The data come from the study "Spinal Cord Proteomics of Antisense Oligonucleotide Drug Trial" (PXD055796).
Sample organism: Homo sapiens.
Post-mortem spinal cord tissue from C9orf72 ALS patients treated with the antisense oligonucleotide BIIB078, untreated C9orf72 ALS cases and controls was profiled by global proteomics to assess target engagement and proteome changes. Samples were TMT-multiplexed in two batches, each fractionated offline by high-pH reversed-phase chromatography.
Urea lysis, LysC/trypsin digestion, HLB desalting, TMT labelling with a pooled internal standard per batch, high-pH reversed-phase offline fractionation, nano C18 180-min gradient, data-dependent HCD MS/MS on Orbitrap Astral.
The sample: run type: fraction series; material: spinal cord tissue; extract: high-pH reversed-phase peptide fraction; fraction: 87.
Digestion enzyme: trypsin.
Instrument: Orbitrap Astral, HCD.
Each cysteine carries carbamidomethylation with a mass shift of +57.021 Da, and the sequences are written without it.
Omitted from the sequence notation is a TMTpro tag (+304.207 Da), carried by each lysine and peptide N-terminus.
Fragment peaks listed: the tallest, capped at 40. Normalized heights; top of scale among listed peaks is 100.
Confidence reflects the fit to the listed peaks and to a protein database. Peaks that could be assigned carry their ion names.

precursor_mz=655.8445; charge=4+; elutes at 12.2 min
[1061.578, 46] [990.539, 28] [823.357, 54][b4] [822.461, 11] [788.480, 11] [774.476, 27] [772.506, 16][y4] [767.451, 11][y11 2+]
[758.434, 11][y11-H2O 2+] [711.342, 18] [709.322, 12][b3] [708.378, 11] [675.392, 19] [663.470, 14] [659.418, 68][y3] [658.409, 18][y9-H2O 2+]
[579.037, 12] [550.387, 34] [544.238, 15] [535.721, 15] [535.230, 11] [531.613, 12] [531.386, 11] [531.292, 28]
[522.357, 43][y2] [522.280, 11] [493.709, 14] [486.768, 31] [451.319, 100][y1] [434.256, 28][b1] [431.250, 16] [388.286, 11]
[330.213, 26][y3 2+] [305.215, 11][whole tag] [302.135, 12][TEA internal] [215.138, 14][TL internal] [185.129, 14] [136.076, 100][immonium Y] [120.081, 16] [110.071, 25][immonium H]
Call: ECDNYTEAAYTLLLHAK (firm, 99%)
Modifications: only the fixed ones
Molecular formula: C104[13C]14H184N24[15N]4O36S
Calculated mass: 2619.3500 Da
Intensity explained: 56%
From protein: Dedicator of cytokinesis protein 1 (DOCK1, Q14185)
Location: 1229-1245
Taxon: Homo sapiens
Precursor neutral mass: 2619.349 Da
Residues the ladder does not order: C2-D3, Y5-T6, E7-L13